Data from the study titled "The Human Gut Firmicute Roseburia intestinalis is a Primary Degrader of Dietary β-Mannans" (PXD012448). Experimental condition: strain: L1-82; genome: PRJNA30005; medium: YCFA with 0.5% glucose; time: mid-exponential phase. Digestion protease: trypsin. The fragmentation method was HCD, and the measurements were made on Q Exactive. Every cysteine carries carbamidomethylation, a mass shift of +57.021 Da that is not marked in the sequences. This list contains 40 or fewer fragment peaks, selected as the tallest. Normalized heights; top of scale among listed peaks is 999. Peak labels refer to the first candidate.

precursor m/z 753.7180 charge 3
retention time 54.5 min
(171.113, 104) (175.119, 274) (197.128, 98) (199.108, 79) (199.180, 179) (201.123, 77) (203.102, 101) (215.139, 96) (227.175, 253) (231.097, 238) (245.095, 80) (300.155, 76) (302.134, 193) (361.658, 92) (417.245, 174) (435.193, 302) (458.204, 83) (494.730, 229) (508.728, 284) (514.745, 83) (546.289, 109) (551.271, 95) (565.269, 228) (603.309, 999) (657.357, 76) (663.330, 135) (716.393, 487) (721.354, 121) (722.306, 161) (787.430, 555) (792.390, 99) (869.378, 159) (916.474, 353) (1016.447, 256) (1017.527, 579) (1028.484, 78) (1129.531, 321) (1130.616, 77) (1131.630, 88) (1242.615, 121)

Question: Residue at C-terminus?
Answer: Arginine, i.e. R.

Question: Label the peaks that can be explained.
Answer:
y1 +R	175.119
y3 +IE	417.245
y4 +E	546.289
y5 +G	603.309
y6 +L	716.393
y7 +A	787.430
y8 +E	916.474
y9 +T	1017.527
b2 +TP	199.108
b6	722.306
b6^2+	361.658
b7 +F	869.378
b7^2+	435.193
b8 +F	1016.447
b8^2+	508.728
b9 +L	1129.531
b9^2+	565.269
b10 +I	1242.615
b11-H2O^2+	663.330
a2	171.113
a3	300.155
int. IT-H2O	197.128
int. LI-CO	199.180
int. TE-CO	203.102
int. IT	215.139
int. LI	227.175
int. TE	231.097
int. TEA	302.134

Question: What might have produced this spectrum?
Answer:
* TPEQEHFFLITEALGEIER	0.99